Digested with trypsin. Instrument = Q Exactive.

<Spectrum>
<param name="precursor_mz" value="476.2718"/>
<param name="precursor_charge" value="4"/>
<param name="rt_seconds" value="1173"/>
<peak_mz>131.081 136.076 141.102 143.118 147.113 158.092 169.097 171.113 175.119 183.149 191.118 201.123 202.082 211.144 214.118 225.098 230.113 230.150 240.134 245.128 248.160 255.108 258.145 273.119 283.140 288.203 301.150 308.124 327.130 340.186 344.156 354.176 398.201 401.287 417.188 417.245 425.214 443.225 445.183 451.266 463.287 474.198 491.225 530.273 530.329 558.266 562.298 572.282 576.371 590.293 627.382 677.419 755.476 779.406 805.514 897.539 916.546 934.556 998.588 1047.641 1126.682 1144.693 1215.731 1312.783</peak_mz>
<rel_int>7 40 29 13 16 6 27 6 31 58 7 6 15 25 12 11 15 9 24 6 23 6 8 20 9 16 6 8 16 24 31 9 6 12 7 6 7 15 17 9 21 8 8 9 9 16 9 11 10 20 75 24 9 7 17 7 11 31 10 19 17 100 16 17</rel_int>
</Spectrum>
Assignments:
y1	147.11
b2	214.12
SAA internal	230.11
y2-H2O	230.15
y2	248.16
NSA-H2O internal	255.11
NSA internal	273.12
b3-H2O	283.14
b3	301.15
PIE internal	340.19
NSAA internal	344.16
b4-H2O	354.18
b5-H2O	425.21
b5	443.23
y4	463.29
a6	562.30
b6-H2O	572.28
y5	576.37
b6	590.29
y6	677.42
y7	805.51
y8-H2O	916.55
y8	934.56
y9	1047.64
y10-H2O	1126.68
y10	1144.69
y11	1215.73
y12	1312.78
Candidate: VNSAAFPAPIEKTISKTK 0.99
Calculated monoisotopic mass: 1901.0622 Da
Mass error: -2.2 ppm
Intensity explained: 48%
Bonds covered: 14 of 17
Measured neutral mass: 1901.058 Da
Stretches of unproven order: V1-N2, S15-K16